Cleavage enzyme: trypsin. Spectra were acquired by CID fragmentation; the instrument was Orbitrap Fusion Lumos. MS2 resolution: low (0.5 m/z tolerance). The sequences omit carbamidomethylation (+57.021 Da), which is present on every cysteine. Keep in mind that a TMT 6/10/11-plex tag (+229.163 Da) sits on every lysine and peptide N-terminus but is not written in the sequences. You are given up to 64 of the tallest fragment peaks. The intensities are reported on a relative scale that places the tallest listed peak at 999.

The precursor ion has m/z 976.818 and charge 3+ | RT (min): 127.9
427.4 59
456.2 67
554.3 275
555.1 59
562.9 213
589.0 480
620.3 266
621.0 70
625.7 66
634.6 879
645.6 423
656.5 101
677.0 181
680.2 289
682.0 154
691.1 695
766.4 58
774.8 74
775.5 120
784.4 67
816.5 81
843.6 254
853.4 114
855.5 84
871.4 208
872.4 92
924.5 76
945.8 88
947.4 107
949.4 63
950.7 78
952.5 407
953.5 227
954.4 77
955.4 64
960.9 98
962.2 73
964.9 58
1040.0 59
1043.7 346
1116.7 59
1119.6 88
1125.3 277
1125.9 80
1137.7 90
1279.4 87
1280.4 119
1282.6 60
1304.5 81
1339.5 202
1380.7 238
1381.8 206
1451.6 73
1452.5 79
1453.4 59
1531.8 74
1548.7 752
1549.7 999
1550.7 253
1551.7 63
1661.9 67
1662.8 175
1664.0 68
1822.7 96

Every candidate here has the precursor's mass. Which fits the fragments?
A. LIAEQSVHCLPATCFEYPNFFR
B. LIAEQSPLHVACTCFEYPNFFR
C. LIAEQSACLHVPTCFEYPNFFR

Answer: A

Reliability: 99%
Fragment assignments: 456.2 b2; 554.3 b8++; 634.6 b9++; 656.5 b4; 680.2 y5; 691.1 b10++ or y10++; 784.4 b5; 816.5 b13-H2O++; 843.6 y6 or a6; 853.4 b6-H2O; 871.4 b6; 872.4 b6 isotope; 952.5 b7-H2O; 953.5 b7-H2O isotope; 1043.7 b16++; 1119.6 y8; 1125.3 b17++; 1279.4 y9; 1304.5 b20++; 1380.7 b10 or y10; 1451.6 y11; 1452.5 y11 isotope; 1548.7 y12 or b12; 1661.9 y13